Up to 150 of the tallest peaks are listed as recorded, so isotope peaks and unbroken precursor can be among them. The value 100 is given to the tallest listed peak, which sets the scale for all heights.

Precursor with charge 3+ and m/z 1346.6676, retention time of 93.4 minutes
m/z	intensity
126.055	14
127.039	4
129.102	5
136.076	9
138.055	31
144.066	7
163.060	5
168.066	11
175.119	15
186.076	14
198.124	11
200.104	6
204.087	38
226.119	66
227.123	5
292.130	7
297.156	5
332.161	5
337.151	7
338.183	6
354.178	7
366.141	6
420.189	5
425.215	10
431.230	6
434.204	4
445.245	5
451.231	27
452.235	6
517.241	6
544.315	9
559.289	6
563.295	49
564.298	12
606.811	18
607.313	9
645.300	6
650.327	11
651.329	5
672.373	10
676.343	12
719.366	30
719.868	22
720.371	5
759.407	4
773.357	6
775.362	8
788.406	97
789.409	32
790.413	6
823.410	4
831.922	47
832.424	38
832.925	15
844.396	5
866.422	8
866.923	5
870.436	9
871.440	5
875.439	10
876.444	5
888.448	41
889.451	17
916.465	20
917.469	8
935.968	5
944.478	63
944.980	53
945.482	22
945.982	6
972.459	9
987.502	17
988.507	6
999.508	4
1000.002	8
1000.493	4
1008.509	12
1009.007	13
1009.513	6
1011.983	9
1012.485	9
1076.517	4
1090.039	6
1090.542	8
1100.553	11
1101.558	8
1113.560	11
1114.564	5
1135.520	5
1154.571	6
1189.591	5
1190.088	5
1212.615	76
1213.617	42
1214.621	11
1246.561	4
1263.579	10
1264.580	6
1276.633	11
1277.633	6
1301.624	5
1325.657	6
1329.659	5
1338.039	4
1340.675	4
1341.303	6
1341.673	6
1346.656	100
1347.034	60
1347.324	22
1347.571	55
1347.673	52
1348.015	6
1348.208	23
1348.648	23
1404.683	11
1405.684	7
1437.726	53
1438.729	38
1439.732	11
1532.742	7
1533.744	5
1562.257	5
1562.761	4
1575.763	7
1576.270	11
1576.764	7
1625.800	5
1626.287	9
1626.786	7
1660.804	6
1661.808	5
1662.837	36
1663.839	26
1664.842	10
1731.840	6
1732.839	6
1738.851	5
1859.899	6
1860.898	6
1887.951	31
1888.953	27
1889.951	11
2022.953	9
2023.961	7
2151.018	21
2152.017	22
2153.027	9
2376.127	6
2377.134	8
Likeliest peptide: IPYAVQSEPQYQQQAQYQPQPQPQPQAQPQPQYR
Probability: 99%
Other candidates: none
Formula: C180H265N51O56; Theoretical neutral mass: 4036.9456 Da; Precursor mass error: +8.7 ppm; Share of listed intensity explained: 74%; Cleavages seen: 24 of 33; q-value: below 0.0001; Organism: Bombyx mori; Order taken from the database: I1-A4, P9-Q10, P19-Q20, P21-Q22, P25-Q26, P29-Q30, P31-Q32
Matched peaks:
136.076,Y immonium
175.119,y1
198.124,int(PQ-CO)
200.104,int(QA)
226.119,int(PQ)
227.123,int(PQ) iso1
292.130,int(QY)
297.156,int(PQA)
332.161,int(PYA)
338.183,y2
354.178,int(QPQ)
420.189,int(QYQ)
425.215,int(QPQA)
431.230,int(PYAV)
445.245,b4
451.231,int(QPQP)
452.235,int(QPQP) iso1
517.241,int(PQYQ)
544.315,b5
559.289,int(PYAVQ)
563.295,y4
564.298,y4 iso1
606.811,y10 2+
607.313,y10 2+ iso1
645.300,int(PQYQQ)
650.327,int(PQPQAQ)
651.329,int(PQPQAQ) iso1
672.373,b6
676.343,int(PQPQPQ)
719.366,y12 2+
719.868,y12 2+ iso1
720.371,y12 2+ iso2
759.407,b7
773.357,int(PQYQQQ)
788.406,y6
789.409,y6 iso1
790.413,y6 iso2
823.410,y14-NH3 2+
831.922,y14 2+
832.424,y14 2+ iso1
832.925,y14 2+ iso2
870.436,b8-H2O
871.440,b8-H2O iso1
888.448,b8
889.451,b8 iso1
916.465,y7
917.469,y7 iso1
935.968,y16-NH3 2+
944.478,y16 2+
944.980,y16 2+ iso1
945.482,y16 2+ iso2
945.982,y16 2+ iso3
987.502,y8
988.507,y8 iso1
1000.002,y17-NH3 2+
1008.509,y17 2+
1009.007,y17 2+ iso1
1009.513,y17 2+ iso2
1090.039,y18 2+
1090.542,y18 2+ iso1
1113.560,b10
1114.564,b10 iso1
1189.591,y20 2+
1190.088,y20 2+ iso1
1212.615,y10
1213.617,y10 iso1
1214.621,y10 iso2
1276.633,b11
1277.633,b11 iso1
1340.675,y11
1341.673,y11 iso1
1346.656,prec 3+
1404.683,b12
1405.684,b12 iso1
1437.726,y12
1438.729,y12 iso1
1439.732,y12 iso2
1532.742,b13
1533.744,b13 iso1
1575.763,y26 2+
1576.270,y26 2+ iso1
1576.764,y26 2+ iso2
1660.804,b14
1661.808,b14 iso1
1662.837,y14
1663.839,y14 iso1
1664.842,y14 iso2
1731.840,b15
1732.839,b15 iso1
1859.899,b16
1860.898,b16 iso1
1887.951,y16
1888.953,y16 iso1
1889.951,y16 iso2
2022.953,b17
2023.961,b17 iso1
2151.018,b18
2152.017,b18 iso1
2153.027,b18 iso2
2376.127,b20
2377.134,b20 iso1

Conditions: The sample was obtained from Bombyx mori. Conditions of this sample: extract: HILIC glycopeptide enrichment, trypsin in-solution digest. For digestion, trypsin was used. Mass spectrometer: Q Exactive HF. Fragmentation method: HCD.